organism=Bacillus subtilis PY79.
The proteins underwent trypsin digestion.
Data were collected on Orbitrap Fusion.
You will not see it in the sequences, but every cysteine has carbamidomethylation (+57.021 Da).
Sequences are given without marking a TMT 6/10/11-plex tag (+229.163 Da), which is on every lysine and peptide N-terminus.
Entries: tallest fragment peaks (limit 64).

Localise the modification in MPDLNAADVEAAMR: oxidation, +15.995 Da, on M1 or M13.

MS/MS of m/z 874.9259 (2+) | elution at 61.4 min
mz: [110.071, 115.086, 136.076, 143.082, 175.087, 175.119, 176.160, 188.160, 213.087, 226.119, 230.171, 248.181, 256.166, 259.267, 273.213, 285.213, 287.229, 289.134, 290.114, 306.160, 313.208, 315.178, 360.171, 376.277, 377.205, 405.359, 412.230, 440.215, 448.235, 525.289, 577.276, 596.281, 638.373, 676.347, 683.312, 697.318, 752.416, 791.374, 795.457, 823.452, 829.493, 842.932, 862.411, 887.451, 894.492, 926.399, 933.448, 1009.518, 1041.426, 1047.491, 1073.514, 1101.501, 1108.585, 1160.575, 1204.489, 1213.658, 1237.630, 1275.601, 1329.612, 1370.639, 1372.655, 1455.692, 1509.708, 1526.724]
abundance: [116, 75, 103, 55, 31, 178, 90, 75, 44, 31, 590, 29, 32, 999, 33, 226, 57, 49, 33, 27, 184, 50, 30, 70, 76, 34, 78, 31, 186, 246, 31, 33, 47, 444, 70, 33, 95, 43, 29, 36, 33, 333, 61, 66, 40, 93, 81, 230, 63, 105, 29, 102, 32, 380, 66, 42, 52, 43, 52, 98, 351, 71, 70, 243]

The observation of y6 at 676.347, y11 at 1160.575 and b11 at 1372.655 is consistent with M1 and inconsistent with M13. Answer: M1 (M[Oxidation]PDLNAADVEAAMR).

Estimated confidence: 99%
Peak assignments:
- 175.119: y1
- 230.171: tag ion
- 289.134: y2-NH3
- 306.160: y2
- 360.171: y3-NH3
- 377.205: b1
- 440.215: int PDLN
- 448.235: y4
- 525.289: b3-CH4SO
- 577.276: y5
- 638.373: b4-CH4SO
- 676.347: y6
- 752.416: b5-CH4SO
- 791.374: y7
- 823.452: b6-CH4SO
- 842.932: p-CH4SO²⁺
- 862.411: y8
- 887.451: b6
- 894.492: b7-CH4SO
- 933.448: y9
- 1009.518: b8-CH4SO
- 1047.491: y10
- 1073.514: b8
- 1108.585: b9-CH4SO
- 1160.575: y11
- 1237.630: b10-CH4SO
- 1275.601: y12
- 1372.655: b11